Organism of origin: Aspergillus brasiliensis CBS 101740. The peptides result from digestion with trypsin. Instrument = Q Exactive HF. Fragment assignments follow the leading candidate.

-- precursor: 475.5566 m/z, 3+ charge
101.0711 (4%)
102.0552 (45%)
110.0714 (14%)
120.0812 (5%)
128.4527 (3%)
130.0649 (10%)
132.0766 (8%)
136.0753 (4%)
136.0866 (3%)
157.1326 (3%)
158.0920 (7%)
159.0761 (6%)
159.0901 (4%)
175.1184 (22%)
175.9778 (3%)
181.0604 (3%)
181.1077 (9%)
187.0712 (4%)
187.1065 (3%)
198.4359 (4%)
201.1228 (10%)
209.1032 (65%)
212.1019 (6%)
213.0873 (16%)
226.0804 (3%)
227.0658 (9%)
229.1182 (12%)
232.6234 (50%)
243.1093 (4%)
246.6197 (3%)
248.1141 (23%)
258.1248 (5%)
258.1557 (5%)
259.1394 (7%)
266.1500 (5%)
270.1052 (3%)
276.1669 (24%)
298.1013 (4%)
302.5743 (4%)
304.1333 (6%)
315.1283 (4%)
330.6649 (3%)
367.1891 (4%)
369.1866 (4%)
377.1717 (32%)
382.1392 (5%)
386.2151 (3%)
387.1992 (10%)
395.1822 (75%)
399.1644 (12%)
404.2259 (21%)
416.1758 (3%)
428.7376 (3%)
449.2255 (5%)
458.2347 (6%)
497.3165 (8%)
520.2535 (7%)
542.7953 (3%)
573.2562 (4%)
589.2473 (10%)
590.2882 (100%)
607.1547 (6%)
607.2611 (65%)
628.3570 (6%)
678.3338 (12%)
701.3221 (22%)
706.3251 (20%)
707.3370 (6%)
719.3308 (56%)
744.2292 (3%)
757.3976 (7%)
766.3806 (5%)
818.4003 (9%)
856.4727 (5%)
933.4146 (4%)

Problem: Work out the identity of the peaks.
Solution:
101.0711,Imm-Q
102.0552,Imm-E
110.0714,Imm-H
158.0920,y1-NH3
159.0761,int. DA-CO
159.0901,Imm-W
175.1184,y1
181.1077,a2
187.0712,int. DA
201.1228,int. VE-CO
209.1032,b2
213.0873,int. PD
229.1182,int. VE
246.6197,b4 2+
258.1248,int. AW
258.1557,y2-H2O
259.1394,y2-NH3
276.1669,y2
304.1333,b5 2+
315.1283,int. DAQ
367.1891,a3
377.1717,b3-H2O
386.2151,y3-H2O
387.1992,y3-NH3
395.1822,b3
399.1644,int. WPD
404.2259,y3
416.1758,int. DAQT
458.2347,y4-NH3
573.2562,y5-NH3
589.2473,b5-H2O
590.2882,y5
607.2611,b5
678.3338,a6
701.3221,y6-H2O
706.3251,b6
719.3308,y6
818.4003,y7
933.4146,y8

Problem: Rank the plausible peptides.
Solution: HAWPDVEDAQTR [0.99]
Apparently also in the isolation window: NQVEVVEMPKPR, 3+, precursor 475.92. Ions: b2 243.1093, y4 497.3165, y5 628.3570, y6 757.3976, y7 856.4727